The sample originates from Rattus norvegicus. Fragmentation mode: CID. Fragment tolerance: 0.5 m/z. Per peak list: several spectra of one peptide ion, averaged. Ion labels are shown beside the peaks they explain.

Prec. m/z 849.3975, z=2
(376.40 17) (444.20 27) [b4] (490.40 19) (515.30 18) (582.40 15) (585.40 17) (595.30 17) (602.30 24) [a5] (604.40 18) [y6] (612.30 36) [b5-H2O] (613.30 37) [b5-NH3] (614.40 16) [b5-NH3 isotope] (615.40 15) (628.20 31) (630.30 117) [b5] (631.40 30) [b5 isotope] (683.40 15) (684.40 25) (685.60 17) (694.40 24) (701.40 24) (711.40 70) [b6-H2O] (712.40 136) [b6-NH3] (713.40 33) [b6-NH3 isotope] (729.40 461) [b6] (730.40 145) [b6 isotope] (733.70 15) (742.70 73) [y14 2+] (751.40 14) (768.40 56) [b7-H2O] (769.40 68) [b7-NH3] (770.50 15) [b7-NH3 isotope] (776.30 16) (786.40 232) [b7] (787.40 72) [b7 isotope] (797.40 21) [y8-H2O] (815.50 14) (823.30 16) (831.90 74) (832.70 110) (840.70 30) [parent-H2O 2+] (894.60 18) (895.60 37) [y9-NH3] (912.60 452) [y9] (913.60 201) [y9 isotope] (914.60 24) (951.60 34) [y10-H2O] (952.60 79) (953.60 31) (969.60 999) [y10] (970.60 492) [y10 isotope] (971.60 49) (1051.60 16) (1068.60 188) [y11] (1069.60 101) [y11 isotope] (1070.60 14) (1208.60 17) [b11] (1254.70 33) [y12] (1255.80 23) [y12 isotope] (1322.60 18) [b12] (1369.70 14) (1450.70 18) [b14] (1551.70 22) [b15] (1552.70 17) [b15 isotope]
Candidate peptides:
- DVNDWVGPPNNNGATK (confidence 0.99)
Mods: none | Calculated mass: 1696.7805 Da | Explained intensity: 85%